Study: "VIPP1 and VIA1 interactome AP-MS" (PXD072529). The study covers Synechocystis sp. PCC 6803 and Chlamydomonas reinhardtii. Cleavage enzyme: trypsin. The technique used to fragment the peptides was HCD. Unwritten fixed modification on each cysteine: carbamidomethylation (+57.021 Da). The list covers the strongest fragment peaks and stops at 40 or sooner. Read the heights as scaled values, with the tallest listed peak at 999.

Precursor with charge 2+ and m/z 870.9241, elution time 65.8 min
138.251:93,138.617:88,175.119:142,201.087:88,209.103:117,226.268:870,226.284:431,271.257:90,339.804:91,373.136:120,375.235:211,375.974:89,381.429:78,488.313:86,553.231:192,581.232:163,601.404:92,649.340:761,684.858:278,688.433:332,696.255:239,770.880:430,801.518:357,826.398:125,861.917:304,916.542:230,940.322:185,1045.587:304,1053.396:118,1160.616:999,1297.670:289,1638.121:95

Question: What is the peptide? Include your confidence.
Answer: AEGDAHDEDISIITVR, probability 99%

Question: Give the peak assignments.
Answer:
| m/z | ion |
|---|---|
| 175.119 | y1+ |
| 375.235 | y3+ |
| 488.313 | y4+ |
| 601.404 | y5+ |
| 688.433 | y6+ |
| 801.518 | y7+ |
| 916.542 | y8+ |
| 1045.587 | y9+ |
| 1160.616 | y10+ |
| 1297.670 | y11+ |
| 649.340 | y11++ |
| 684.858 | y12++ |
| 770.880 | y14++ |
| 201.087 | b2+ |
| 373.136 | b4+ |
| 581.232 | b6+ |
| 696.255 | b7+ |
| 940.322 | b9+ |
| 826.398 | y15-H2O++ |
| 861.917 | parent-H2O++ |
| 209.103 | internal-AH |

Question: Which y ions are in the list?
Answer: y1, y3, y4, y5, y6, y7, y8, y9, y10, y11, y12 and y14.